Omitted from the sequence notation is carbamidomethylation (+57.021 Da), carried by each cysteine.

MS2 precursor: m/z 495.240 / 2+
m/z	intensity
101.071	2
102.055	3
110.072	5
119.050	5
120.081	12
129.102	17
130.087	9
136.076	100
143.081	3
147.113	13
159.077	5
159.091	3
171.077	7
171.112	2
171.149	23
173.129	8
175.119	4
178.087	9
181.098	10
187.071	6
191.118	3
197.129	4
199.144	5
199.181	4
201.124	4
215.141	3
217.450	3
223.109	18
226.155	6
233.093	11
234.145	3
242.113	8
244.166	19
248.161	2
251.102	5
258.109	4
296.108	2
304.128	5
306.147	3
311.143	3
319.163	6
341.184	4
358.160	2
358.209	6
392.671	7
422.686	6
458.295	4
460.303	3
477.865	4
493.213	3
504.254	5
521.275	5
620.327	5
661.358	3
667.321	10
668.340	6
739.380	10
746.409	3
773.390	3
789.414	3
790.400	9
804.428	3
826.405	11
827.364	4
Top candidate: YSAFYNPK
Conf.: 0.99
Monoisotopic mass: 988.4654 Da
Intensity explained: 55%
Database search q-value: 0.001
Stretches of unproven order: none
Annotation:
* 147.11 = y1
* 244.17 = y2
* 358.21 = y3
* 521.28 = y4
* 668.34 = y5
* 739.38 = y6
* 826.41 = y7
* 251.10 = b2
* 129.10 = y1-H2O
* 130.09 = y1-NH3
* 226.16 = y2-H2O
* 341.18 = y3-NH3
* 233.09 = b2-H2O
* 304.13 = b3-H2O
* 223.11 = a2
* 159.08 = int. SA
* 306.15 = int. SAF
* 120.08 = Imm-F
* 136.08 = Imm-Y

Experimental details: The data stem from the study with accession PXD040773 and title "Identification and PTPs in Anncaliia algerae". The analysed material came from Anncaliia algerae. Conditions of this sample: material: purified polar tubes from germinated spores; extract: 2.5% SDS extract. Protease for the digest: trypsin. Instrument: Q Exactive HF (fragmentation by HCD).